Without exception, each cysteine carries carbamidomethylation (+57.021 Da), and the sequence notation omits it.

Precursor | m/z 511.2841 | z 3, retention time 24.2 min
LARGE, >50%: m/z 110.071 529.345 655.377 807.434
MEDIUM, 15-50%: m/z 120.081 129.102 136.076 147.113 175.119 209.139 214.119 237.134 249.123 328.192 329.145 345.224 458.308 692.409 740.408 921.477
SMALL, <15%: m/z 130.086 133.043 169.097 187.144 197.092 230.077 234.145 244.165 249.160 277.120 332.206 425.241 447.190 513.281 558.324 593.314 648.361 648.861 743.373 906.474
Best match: HVLYLGGHPPNLSK
Match confidence: 99%
Runners-up: n/a
Modifications: none
Theoretical neutral mass: 1530.8307 Da
Intensity explained: 47%
Cleavages seen: 9 of 13
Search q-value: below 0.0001
Protein: Laminin subunit alpha (NEZAVI_LOCUS2891, A0A9P0GY12)
Location: 3645-3658
Residues the ladder does not order: H1-V2, L3-Y4, P10-N11
Fragment ions:
y1	147.113
y2	234.145
y5	558.324
y6	655.377
y6 2+	328.192
y9	906.474
y12 2+	648.361
b2	237.134
b4	513.281
b7	740.408
b11 2+	593.314
y1-H2O	129.102
y1-NH3	130.086
b3-H2O	332.206
a2	209.139
Imm-H	110.071
Imm-Y	136.076
y12 2+ 13C	648.861
Likely also present: VNDYALAVR, 2+, precursor 510.78. Ions: y1 175.119, b2 214.119, b3 329.145, y3 345.224, y4 458.308, y5 529.345, y6 692.409, y7 807.434, y8 921.477

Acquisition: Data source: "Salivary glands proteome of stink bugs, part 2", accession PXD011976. The biological material was derived from Nezara viridula. Conditions of this sample: material: salivary glands; sex and stage: mature female; extract: soluble protein extract, trypsin digest. Digestion protease: trypsin. MS instrument: Q Exactive Plus.